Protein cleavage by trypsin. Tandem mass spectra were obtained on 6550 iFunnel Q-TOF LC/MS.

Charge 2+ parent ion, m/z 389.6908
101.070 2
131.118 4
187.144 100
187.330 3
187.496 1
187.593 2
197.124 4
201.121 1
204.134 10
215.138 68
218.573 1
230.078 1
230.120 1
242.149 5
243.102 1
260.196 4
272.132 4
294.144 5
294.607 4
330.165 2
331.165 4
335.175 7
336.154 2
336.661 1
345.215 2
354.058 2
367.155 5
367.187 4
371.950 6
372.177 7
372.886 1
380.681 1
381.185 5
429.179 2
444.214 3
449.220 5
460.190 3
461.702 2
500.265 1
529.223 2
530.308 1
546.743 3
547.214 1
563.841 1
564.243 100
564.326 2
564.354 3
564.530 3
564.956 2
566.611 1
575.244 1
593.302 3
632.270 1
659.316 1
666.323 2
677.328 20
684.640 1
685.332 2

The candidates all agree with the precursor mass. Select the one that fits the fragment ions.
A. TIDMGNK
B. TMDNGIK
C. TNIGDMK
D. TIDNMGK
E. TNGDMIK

Selected: D, TIDNMGK.

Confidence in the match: 0.99
Annotation:
187.144	a2
204.134	y2
215.138	b2
230.078	int(DN)
330.165	b3
335.175	y3
380.681	parent-18^2
444.214	b4
449.220	y4
547.214	y5-17
564.243	y5
575.244	b5
632.270	b6
659.316	y6-18
677.328	y6